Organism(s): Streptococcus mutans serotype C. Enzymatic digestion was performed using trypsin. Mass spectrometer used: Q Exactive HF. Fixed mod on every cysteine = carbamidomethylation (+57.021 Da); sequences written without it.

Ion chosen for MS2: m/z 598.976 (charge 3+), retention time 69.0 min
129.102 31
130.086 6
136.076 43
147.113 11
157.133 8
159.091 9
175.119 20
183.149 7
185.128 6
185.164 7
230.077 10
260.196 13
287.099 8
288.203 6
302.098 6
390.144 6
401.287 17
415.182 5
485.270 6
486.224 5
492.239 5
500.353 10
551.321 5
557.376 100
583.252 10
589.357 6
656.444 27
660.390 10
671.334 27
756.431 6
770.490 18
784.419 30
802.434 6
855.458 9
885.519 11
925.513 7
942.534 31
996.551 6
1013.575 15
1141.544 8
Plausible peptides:
* ESYDADKLNVALTDIK (90%)
Chemical formula: C78H127N19O29
Explained intensity: 21%
Bonds covered: 4 of 15
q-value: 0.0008
Order not fixed by the main ion series: E1-V10, L12-D14
Ions assigned:
m/z 129.102: y1-H2O
m/z 130.086: y1-NH3
m/z 136.076: immonium Y
m/z 147.113: y1
m/z 260.196: y2
m/z 589.357: y5
m/z 660.390: y6